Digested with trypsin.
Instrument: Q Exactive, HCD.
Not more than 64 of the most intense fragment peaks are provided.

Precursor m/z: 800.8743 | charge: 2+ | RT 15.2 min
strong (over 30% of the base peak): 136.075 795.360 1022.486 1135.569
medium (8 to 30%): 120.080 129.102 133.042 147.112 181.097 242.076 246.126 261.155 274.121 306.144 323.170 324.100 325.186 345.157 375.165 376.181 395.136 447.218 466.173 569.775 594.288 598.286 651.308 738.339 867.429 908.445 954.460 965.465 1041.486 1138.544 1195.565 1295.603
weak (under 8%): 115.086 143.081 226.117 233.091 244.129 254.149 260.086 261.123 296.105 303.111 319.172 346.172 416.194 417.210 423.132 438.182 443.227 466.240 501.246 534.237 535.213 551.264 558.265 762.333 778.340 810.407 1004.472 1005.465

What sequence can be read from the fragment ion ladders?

Converting the precursor at m/z 800.8743 (2+) to neutral mass gives 1599.734 Da.

Take water plus a proton (19.018) as the start and read the y series from the C-terminus:
y1 147.112: +128.094 = K
y2 261.155: +114.043 = N
y3 376.181: +115.026 = D
y4 447.218: +71.037 = A
y5 594.288: +147.070 = F
y6 651.308: +57.020 = G
y7 738.339: +87.031 = S
y8 795.360: +57.021 = G
y9 908.445: +113.085 = L/I
y10 965.465: +57.020 = G
y11 1022.486: +57.021 = G
y12 1135.569: +113.083 = L/I
y13 1295.603: +160.034 = C(+57.02)
Gap from the last y ion to MH+: 305.14 = a gap, left open

b ladder, read from the N-terminal end, beginning with a proton (1.007):
b2 143.081: +142.074 = a mass that would fit A + A
b3 306.144: +163.063 = Y
b4 466.173: +160.029 = C(+57.02)

These singly charged ions give only part of the sequence: (142.074 Da)YC[+57.0215]LGGLGSGFADNK. L is written for L/I.

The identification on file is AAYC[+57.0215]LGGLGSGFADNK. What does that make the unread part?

142.074 = AA (calculated 142.074)
The peptide's calculated mass is 1599.735 Da.

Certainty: 99%
Interpreted peaks:
| m/z | ion |
|---|---|
| 115.086 | a2 |
| 120.080 | imm(F) |
| 129.102 | y1-18 |
| 133.042 | imm(C(cam)) |
| 136.075 | imm(Y) |
| 143.081 | b2 |
| 147.112 | y1 |
| 244.129 | y2-17 |
| 246.126 | internal C[+57.0215]L-28 |
| 261.155 | y2 |
| 274.121 | internal C[+57.0215]L |
| 296.105 | internal YC[+57.0215]-28 |
| 306.144 | b3 |
| 324.100 | internal YC[+57.0215] |
| 376.181 | y3 |
| 395.136 | internal AYC[+57.0215] |
| 438.182 | a4 |
| 447.218 | y4 |
| 466.173 | b4 |
| 594.288 | y5 |
| 651.308 | y6 |
| 738.339 | y7 |
| 778.340 | y8-17 |
| 795.360 | y8 |
| 908.445 | y9 |
| 965.465 | y10 |
| 1004.472 | y11-18 |
| 1005.465 | y11-17 |
| 1022.486 | y11 |
| 1135.569 | y12 |
| 1295.603 | y13 |
Another precursor seems to contribute: DSGFGPSSGGSSLFGSR [z=2] - b3 260.086, y3 319.172, y4 466.240, y8 810.407, y9 867.429, y10 954.460, y11 1041.486, y12 1138.544, y13 1195.565